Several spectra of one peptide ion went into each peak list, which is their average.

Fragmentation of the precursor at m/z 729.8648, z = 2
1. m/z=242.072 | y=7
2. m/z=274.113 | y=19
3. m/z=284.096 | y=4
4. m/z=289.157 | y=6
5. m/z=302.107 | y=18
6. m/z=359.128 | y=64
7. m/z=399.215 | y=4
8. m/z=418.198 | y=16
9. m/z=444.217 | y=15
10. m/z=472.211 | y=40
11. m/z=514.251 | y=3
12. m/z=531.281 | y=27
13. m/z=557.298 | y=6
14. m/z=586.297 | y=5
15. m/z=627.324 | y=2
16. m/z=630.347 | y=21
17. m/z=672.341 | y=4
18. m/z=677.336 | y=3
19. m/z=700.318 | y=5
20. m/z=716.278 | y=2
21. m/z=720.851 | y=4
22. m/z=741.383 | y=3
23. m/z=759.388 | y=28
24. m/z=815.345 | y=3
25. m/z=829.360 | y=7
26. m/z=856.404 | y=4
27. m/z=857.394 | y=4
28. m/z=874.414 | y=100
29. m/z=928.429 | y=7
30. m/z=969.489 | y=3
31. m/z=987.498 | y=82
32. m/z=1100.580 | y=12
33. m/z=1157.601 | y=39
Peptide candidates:
#1 DWGLIDEVIENR, 99%
Mods: none
Elemental formula: C64H99N17O22
Monoisotopic mass: 1457.7151 Da
Matched intensity: 95%
Order not fixed by the main ion series: N11-R12
Fragment matches: 274.113 a2 | 284.096 b2-H2O | 289.157 y2 | 302.107 b2 | 359.128 b3 | 399.215 internal GLID | 418.198 y3 | 444.217 a4 | 472.211 b4 | 514.251 y4-NH3 | 531.281 y4 | 630.347 y5 | 672.341 y11(2+) | 700.318 b6 | 720.851 precursor-H2O(2+) | 741.383 y6-H2O | 759.388 y6 | 829.360 b7 | 856.404 y7-H2O | 857.394 y7-NH3 | 874.414 y7 | 928.429 b8 | 969.489 y8-H2O | 987.498 y8 | 1100.580 y9 | 1157.601 y10

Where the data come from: Species sampled: Zea mays. Fragmentation by CID.